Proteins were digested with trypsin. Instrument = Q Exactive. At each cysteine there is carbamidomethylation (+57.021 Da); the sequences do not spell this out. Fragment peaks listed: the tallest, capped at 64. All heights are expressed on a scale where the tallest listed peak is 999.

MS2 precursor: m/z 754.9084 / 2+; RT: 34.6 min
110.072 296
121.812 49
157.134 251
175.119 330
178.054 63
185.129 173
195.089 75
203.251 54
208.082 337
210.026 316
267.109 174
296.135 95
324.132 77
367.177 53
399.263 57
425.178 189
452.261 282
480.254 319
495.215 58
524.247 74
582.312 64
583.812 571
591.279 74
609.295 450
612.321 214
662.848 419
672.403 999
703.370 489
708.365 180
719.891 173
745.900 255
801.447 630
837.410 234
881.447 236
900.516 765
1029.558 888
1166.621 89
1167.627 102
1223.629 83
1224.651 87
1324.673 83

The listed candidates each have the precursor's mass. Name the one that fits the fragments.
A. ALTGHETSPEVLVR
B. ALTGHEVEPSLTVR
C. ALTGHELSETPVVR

Candidate B. Looking at matched b and y ions, we get 12 for A, 16 for B and 12 for C.

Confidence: 99%
Fragment ions: 672.403 y6 | 1029.558 y9 | 900.516 y8 | 801.447 y7 | 583.812 y10 2+ | 609.295 b6 | 662.848 y12 2+ | 175.119 y1 | 480.254 b5 | 110.072 H immonium | 452.261 a5 | 745.900 precursor-H2O 2+ | 157.134 a2 | 837.410 b8 | 612.321 y11 2+ | 425.178 internal TGHE | 708.365 b7 | 267.109 internal HE | 185.129 b2 | 1167.627 y10 isotope | 296.135 internal TGH | 1166.621 y10 | 1324.673 y12 | 1223.629 y11 | 324.132 internal GHE | 195.089 internal GH | 591.279 b6-H2O